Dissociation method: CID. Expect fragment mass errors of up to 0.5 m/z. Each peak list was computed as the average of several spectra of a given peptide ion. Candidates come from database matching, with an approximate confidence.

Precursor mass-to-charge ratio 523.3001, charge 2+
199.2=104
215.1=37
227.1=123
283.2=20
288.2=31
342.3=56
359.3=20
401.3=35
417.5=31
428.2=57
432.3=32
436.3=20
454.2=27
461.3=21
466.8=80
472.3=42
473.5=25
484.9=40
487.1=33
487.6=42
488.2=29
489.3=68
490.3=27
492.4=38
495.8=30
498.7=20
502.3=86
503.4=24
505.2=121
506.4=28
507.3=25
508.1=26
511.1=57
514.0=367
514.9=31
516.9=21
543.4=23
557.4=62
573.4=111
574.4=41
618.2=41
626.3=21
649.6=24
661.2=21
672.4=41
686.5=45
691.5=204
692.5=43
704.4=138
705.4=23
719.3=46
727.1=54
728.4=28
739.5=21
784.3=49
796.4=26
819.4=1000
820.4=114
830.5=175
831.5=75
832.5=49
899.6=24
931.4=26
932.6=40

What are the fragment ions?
[(428.2, "y4"), (557.4, "y5 +E"), (704.4, "y6 +F"), (819.4, "y7 +D"), (932.6, "y8 +L"), (466.8, "y8++"), (227.1, "b2 +LL"), (342.3, "b3 +D"), (489.3, "b4 +F"), (618.2, "b5 +E"), (899.6, "b8 +PLA"), (199.2, "a2"), (514.0, "parent-H2O++"), (490.3, "b4 M+1"), (705.4, "y6 M+1"), (820.4, "y7 M+1")]

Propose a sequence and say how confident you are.
LLDFEPLAK
Confidence: 0.99

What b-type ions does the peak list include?
b2, b3, b4, b5 and b8.